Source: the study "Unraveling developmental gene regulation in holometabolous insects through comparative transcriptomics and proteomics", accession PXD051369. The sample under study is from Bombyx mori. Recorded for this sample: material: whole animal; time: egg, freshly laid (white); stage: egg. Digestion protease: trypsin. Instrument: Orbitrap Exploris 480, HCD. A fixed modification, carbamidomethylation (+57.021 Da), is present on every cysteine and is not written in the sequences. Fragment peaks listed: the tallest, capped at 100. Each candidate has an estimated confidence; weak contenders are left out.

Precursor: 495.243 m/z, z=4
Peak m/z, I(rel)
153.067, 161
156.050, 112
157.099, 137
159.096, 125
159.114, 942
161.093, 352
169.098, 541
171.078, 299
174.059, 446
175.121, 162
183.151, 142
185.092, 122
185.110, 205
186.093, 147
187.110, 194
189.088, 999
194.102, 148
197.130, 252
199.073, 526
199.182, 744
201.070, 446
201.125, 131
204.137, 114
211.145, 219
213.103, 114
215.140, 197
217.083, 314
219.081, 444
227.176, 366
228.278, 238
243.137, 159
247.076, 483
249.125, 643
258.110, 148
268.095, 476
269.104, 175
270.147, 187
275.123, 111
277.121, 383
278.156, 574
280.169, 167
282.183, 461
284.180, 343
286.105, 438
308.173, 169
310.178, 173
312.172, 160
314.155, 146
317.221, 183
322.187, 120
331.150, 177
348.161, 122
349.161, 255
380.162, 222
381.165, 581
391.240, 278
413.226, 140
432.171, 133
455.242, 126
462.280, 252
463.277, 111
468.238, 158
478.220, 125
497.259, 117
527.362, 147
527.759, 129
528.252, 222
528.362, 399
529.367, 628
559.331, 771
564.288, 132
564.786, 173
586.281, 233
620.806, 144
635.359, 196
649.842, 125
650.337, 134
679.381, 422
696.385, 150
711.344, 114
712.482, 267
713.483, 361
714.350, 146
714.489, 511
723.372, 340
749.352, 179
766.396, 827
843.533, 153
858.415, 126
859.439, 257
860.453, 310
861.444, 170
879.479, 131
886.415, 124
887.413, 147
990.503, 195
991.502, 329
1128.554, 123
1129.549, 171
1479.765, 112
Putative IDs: {"MDTSVFGLHMYHPALMK": "90%"}
Mods: none
Molecular formula: C89H136N22O23S3
Theoretical neutral mass: 1976.9311 Da
Explained intensity: 15%
Bonds covered: 9 of 16
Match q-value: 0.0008
From protein: EGF-like domain-containing protein (692651, A0A8R2R6E2)
Location: 545-561
Neutral mass: 1976.943 Da
Annotated peaks: 278.156 y2+, 391.240 y3+, 462.280 y4+, 559.331 y5+, 280.169 y5++, 696.385 y6+, 859.439 y7+, 990.503 y8+, 564.288 y9++, 247.076 b2+, 714.350 y12-NH3++, 219.081 a2+, 564.786 y9++ iso1